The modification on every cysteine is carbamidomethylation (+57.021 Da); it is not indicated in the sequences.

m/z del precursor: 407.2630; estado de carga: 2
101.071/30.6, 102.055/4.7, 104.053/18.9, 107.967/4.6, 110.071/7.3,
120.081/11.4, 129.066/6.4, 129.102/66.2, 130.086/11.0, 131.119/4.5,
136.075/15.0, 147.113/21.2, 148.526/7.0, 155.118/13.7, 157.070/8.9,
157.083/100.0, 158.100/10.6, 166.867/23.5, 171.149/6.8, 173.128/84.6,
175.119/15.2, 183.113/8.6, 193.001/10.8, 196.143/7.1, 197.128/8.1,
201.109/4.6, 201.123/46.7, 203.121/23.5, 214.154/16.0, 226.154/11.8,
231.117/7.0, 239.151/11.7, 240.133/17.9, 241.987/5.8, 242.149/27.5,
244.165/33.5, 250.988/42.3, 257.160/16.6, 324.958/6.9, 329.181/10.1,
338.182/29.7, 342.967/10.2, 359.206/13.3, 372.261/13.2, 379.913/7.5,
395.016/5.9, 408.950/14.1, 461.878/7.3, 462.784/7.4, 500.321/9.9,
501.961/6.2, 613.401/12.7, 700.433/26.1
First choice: VTIQKPK
Est. probability: 35%
Other contenders: LSLQKPK, 30%; ISLGAPKK, 10%; LSLKQPK, 10%
Different peptides fit this precursor.
Observed mass: 812.511 Da
Fragment annotation for the leading candidate:
* 101.071 = immonium Q
* 129.102 = y1-18
* 130.086 = y1-17
* 147.113 = y1
* 173.128 = a2
* 183.113 = b2-18
* 201.123 = b2
* 226.154 = y2-18
* 242.149 = y4-17(2+)
* 244.165 = y2
* 372.261 = y3
* 500.321 = y4
* 613.401 = y5

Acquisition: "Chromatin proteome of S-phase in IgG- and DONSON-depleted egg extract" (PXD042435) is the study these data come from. Biological source: Xenopus laevis. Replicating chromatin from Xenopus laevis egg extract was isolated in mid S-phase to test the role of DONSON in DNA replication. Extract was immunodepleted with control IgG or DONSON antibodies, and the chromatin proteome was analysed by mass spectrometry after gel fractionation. Sample details: material: egg extract replicating chromatin; fraction: band 05. The digesting enzyme was trypsin. Spectrometer: Orbitrap Fusion Lumos.